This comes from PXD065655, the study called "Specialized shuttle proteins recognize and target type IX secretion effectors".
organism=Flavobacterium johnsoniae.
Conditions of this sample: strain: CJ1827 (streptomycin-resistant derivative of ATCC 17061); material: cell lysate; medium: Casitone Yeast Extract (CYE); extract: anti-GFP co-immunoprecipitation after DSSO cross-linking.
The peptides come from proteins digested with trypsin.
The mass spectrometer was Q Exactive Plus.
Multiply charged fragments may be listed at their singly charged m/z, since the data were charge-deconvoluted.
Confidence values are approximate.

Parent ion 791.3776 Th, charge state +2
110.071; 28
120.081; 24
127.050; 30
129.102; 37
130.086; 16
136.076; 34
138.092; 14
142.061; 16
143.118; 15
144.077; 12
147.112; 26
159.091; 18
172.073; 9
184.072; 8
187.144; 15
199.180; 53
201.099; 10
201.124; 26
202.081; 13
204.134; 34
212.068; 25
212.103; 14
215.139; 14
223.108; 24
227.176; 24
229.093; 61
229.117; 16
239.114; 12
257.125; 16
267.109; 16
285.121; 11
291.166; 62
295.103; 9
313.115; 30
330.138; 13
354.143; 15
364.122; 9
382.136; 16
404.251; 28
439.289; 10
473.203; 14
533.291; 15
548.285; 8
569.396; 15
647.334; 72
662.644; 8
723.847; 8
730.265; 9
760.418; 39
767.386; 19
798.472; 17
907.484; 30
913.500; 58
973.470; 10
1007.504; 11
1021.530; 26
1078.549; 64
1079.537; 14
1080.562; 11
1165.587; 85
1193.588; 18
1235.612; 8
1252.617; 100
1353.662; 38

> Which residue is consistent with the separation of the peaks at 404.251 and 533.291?
A gap of 129.040 fits glutamate (E), residue mass 129.043.

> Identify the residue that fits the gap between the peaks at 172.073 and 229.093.
The spacing of 57.020 matches glycine (G), whose residue mass is 57.021.

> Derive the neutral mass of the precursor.
1580.741 Da, the result of (m/z minus 1.00728) times 2.

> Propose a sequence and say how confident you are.
(cam)-NGTSSGNFLNELSGK [85%]

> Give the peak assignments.
1252.617 [y12], 1165.587 [y11], 647.334 [y6], 1078.549 [y10], 291.166 [y3], 229.093 [b2], 760.418 [y7], 1353.662 [y13], 129.102 [y1-H2O], 204.134 [y2], 907.484 [y8], 313.115 [b3-NH3], 404.251 [y4], 147.112 [y1], 1021.530 [y9], 201.124 [int LS], 212.068 [b2-NH3], 120.081 [imm. F], 130.086 [y1-NH3], 533.291 [y5], 330.138 [b3], 144.077 [a1], 201.099 [a2], 172.073 [b1]

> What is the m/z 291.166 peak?
The ion y3 gives the peak at m/z 291.166; it corresponds to the last 3 residues (SGK), charge 1+.

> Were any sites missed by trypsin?
The peptide contains none.

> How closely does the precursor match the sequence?
From the calculated m/z, 791.3788, an error of -1.5 ppm follows.

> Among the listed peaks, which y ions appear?
y1, y2, y3, y4, y5, y6, y7, y8, y9, y10, y11, y12 and y13.